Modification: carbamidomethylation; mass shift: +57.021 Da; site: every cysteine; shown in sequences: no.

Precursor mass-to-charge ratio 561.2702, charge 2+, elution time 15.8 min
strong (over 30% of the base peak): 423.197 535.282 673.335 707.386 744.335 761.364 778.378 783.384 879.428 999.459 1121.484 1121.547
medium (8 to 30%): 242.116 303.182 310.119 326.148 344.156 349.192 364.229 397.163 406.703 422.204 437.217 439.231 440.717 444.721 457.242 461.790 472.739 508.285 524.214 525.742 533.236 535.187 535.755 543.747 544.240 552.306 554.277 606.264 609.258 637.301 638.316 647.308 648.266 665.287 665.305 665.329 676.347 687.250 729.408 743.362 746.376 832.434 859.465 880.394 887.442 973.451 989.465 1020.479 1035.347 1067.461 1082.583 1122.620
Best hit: NQGDHLLHST
Assignment confidence: 60%
Observed mass: 1120.526 Da
Fragment annotation:
y3-H2O	326.148
y3	344.156
internal-GDHL	423.197
y4-H2O	439.231
y4	457.242
b5-NH3	535.187
y5-H2O	552.306
b6-NH3	648.266
b6	665.305
y6	707.386
b7-NH3	761.364
b7	778.378
y8	879.428
y9-H2O	989.465

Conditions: Species listed for the study: Saccharomyces cerevisiae and Escherichia coli str. K-12 substr. W3110. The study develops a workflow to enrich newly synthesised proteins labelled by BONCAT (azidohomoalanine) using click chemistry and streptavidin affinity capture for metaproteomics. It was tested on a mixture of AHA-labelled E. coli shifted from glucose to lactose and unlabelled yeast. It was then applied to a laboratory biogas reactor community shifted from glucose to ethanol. The sample: extract: newly synthesised protein eluate (amino acid-blocked streptavidin beads). The enzyme used for digestion was trypsin. The experiment used Bruker Daltonics timsTOF series as its mass spectrometer.